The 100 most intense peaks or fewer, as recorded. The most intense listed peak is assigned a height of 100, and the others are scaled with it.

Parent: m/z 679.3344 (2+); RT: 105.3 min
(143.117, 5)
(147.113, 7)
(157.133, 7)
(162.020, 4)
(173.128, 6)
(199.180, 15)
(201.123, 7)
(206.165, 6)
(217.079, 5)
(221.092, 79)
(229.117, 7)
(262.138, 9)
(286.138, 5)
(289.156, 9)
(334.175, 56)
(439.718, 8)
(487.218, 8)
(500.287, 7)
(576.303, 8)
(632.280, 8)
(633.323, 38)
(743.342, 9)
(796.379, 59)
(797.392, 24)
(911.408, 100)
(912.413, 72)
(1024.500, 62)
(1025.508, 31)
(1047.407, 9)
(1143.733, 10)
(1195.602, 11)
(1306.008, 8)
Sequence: YGLIDYGNSLDK (0.99)
Theoretical neutral mass: 1356.6561 Da | Backbone bonds with an ion: 8 of 11 | Order not fixed by the main ion series: Y1-G2, N8-L10
Peak labels:
ion	m/z
y1	147.113
y2	262.138
y5	576.303
y6	633.323
y7	796.379
y8	911.408
y9	1024.500
b2	221.092
b3	334.175
SL-28 internal	173.128
SL internal	201.123
ID internal	229.117
y8 iso1	912.413
y9 iso1	1025.508

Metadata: The study asks what drives the large variation in nucleoid-associated protein (NAP) abundance across archaea, combining phylogenomics with quantitative proteomics. This deposit holds whole-cell extract proteomes of Methanomassiliicoccus luminyensis, used to measure relative NAP investment as a fraction of total protein. Sample details: organism: Methanomassiliicoccus luminyensis; strain: DSM 25720; material: cells; extract: whole cell extract; time: 10 days growth. The protease used was trypsin. Note that the data were acquired on Q Exactive with HCD fragmentation.